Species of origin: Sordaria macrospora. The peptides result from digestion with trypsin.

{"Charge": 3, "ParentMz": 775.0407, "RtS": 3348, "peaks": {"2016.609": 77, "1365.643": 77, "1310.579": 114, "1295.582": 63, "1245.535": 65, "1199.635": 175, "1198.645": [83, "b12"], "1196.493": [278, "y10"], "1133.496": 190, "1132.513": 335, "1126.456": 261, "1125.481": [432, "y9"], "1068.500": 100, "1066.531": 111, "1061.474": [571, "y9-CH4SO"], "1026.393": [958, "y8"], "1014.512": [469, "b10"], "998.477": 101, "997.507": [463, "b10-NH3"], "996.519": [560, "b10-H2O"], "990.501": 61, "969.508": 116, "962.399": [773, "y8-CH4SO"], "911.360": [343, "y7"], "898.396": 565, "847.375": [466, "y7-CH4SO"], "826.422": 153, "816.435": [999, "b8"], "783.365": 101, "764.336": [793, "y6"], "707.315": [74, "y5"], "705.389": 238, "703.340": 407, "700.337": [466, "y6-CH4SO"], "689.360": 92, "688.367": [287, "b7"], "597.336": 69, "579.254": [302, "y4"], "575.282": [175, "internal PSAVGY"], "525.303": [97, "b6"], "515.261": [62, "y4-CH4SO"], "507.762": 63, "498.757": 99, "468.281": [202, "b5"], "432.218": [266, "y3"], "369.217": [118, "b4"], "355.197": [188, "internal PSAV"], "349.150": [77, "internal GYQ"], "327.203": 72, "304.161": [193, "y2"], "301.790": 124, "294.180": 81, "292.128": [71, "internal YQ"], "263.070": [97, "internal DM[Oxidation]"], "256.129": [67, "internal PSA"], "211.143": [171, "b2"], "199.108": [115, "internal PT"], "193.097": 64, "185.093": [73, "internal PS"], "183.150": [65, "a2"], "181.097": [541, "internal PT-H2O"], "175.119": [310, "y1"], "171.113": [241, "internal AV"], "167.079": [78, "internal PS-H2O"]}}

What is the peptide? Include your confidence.
IPSAVGYQPTLAVDM[Oxidation]GQM[Oxidation]QER
Conf.: confident, 99%

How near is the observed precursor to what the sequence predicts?
Calculated m/z 775.0401 implies an error of +0.8 ppm.

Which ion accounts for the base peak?
The ion observed at m/z 816.435 is b8. It represents the first 8 residues (IPSAVGYQ), charge 1+.

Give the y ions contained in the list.
y1, y2, y3, y4, y5, y6, y7, y8, y9 and y10.

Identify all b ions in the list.
b2, b4, b5, b6, b7, b8, b10 and b12.